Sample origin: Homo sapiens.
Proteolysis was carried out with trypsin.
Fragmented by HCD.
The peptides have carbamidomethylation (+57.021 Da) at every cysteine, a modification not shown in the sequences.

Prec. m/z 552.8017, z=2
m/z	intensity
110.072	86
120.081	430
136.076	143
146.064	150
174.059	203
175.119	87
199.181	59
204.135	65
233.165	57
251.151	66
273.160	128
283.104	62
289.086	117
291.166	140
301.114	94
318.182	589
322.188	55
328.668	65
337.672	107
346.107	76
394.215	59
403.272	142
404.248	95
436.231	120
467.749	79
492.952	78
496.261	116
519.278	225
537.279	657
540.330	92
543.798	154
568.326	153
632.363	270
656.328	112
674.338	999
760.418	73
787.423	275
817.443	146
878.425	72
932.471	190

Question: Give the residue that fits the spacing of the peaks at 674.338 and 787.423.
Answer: Taking the difference yields 113.085, in agreement with leucine or isoleucine (L/I), residue mass 113.084.

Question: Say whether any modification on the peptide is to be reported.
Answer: No reportable modification.

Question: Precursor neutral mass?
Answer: Subtract 1.00728 from the m/z and multiply the result by 2: 1103.589 Da.

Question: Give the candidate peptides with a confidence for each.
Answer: LGFLHTNFR
Certainty: secure

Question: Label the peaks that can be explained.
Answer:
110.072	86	immonium H
120.081	430	immonium F
136.076	143	?
146.064	150	?
174.059	203	?
175.119	87	y1
199.181	59	?
204.135	65	?
233.165	57	?
251.151	66	int LH
273.160	128	?
283.104	62	?
289.086	117	?
291.166	140	?
301.114	94	?
318.182	589	b3
322.188	55	y2
328.668	65	y5-H2O²⁺
337.672	107	y5²⁺
346.107	76	?
394.215	59	y6²⁺
403.272	142	?
404.248	95	?
436.231	120	y3
467.749	79	y7²⁺
492.952	78	?
496.261	116	y8²⁺
519.278	225	?
537.279	657	y4
540.330	92	a5
543.798	154	parent-H2O²⁺
568.326	153	b5
632.363	270	?
656.328	112	y5-H2O
674.338	999	y5
760.418	73	?
787.423	275	y6
817.443	146	?
878.425	72	?
932.471	190	?

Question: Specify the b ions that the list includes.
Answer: b3 and b5.

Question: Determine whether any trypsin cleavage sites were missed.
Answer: None were missed.